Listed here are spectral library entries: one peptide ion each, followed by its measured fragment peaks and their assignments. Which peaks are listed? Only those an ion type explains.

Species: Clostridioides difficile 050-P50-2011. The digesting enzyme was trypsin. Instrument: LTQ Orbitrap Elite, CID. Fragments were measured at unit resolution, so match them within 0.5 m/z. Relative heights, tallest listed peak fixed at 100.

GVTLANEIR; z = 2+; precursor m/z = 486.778
	175.14 [6] [y1]
	258.12 [8] [b3]
	288.25 [5] [y2]
	353.23 [10] [b4-H2O]
	371.30 [7] [b4]
	408.96 [44] [y7^2+]
	417.35 [6] [y3]
	424.23 [9] [b5-H2O]
	442.26 [12] [b5]
	458.28 [8] [y8^2+]
	477.62 [100] [prec-H2O^2+]
	531.48 [18] [y4]
	532.40 [6] [y4 13C]
	602.48 [32] [y5]
	603.47 [10] [y5 13C]
	715.44 [11] [y6]
	816.55 [16] [y7]
	817.49 [5] [y7 13C]
Estimated probability: 0.99

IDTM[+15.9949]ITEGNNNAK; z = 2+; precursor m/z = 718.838
	446.24 [19] [y4]
	459.27 [23] [b4-H2O]
	477.22 [29] [b4]
	554.36 [11] [y10^2+]
	560.37 [20] [y5]
	572.43 [14] [b5-H2O]
	590.40 [27] [b5]
	600.37 [11] [y6-NH3]
	604.90 [87] [y11^2+]
	617.35 [81] [y6]
	618.36 [14] [y6 13C]
	673.36 [23] [b6-H2O]
	691.51 [36] [b6]
	709.80 [72] [prec-H2O^2+]
	746.45 [54] [y7]
	747.40 [20] [y7 13C]
	830.50 [11] [y8-NH3]
	847.50 [100] [y8]
	848.46 [46] [y8 13C]
	960.48 [49] [y9]
	961.51 [18] [y9 13C]
	991.47 [11] [b9]
Estimated probability: 0.99